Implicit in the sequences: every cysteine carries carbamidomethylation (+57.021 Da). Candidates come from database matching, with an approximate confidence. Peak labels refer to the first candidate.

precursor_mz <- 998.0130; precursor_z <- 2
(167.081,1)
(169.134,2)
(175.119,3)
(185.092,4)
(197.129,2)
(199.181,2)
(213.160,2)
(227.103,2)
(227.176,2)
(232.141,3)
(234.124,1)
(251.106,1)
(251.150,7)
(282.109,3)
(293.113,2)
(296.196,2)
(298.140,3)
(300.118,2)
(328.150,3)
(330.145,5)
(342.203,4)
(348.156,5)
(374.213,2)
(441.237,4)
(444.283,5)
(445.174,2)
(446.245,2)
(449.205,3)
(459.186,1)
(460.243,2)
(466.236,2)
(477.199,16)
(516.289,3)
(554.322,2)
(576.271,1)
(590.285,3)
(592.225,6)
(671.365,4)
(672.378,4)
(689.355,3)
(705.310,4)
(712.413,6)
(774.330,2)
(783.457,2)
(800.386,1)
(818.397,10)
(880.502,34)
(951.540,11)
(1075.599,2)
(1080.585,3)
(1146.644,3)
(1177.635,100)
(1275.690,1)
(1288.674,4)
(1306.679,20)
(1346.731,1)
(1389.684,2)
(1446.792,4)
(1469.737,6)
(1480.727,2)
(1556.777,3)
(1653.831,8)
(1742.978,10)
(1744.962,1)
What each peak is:
int(PS-H2O)	167.081
int(PV-CO)	169.134
y(1)	175.119
int(PS)	185.092
int(PV)	197.129
a(2)	199.181
int(EP)	227.103
b(2)	227.176
y(2)	232.141
int(SY)	251.106
int(DPS-H2O)	282.109
int(YE)	293.113
int(PEA)	298.140
int(DPS)	300.118
int(PSY-H2O)	330.145
b(3)	342.203
int(PSY)	348.156
y(4)	374.213
int(PSYE)	477.199
y(6)	516.289
b(6)	689.355
y(8)	712.413
y(9)	783.457
b(7)-H2O	800.386
b(7)	818.397
y(10)	880.502
y(11)	951.540
y(12)	1080.585
y(13)	1177.635
y(14)-H2O	1288.674
y(14)	1306.679
y(15)	1469.737
y(16)	1556.777
y(17)	1653.831
Peptide candidates:
1) LLDPSYEPEAPAPVAAAAGR (99%)
Monoisotopic mass: 1994.0109 Da
Share of listed intensity explained: 76%
Protein match: Polyketide synthase PksJ (pksJ, A0ABY3Z081)
Residues: 90-109
Stretches of unproven order: P13-V14

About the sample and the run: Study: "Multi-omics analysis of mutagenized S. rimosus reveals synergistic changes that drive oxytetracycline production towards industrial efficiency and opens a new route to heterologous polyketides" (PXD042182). Sample organism: Streptomyces rimosus subsp. rimosus. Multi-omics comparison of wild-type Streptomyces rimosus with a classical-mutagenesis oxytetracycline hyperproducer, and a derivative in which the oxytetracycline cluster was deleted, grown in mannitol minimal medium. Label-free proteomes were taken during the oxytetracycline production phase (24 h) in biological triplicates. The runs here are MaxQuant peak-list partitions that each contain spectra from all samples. Recorded for this sample: material: cells. Peptides were generated by digestion with trypsin. Source instrument: Q Exactive HF. Fragment peaks have been charge-reduced to 1+ wherever their charge could be determined.